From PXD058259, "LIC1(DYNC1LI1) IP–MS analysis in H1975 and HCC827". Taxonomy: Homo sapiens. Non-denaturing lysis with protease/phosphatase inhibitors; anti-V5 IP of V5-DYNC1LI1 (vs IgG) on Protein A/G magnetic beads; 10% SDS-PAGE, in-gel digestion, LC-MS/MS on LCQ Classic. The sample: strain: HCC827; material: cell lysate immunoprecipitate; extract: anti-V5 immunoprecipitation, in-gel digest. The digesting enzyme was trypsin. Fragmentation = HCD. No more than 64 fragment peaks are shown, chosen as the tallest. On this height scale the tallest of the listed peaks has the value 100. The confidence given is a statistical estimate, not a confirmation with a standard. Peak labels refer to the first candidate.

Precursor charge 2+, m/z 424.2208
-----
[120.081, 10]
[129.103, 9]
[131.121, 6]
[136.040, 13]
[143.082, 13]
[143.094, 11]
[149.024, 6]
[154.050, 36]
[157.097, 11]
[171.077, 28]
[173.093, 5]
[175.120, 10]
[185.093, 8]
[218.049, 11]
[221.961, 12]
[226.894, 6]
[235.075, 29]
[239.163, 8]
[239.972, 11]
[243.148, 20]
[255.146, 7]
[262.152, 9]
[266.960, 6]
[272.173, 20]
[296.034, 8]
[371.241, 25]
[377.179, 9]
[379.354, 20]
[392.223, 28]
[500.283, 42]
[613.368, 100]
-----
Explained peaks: 175.120 y1 +R; 272.173 y2 +P; 371.241 y3 +V; 500.283 y4 +E; 613.368 y5 +L; 235.075 b2 +SM[Oxidation]; 255.146 y2-NH3; 171.077 b2-CH4SO; 392.223 precursor-CH4SO^2
Rank 1: SM[Oxidation]LEVPR
Assignment confidence: firm, 99%
Next best: none close
Modifications: oxidation on M2
Elemental formula: C35H62N10O12S
Theoretical neutral mass: 846.4269 Da
Mass error: +0.1 ppm
Explained intensity: 54%
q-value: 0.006
Measured neutral mass: 846.427 Da
Stretches of unproven order: S1-M2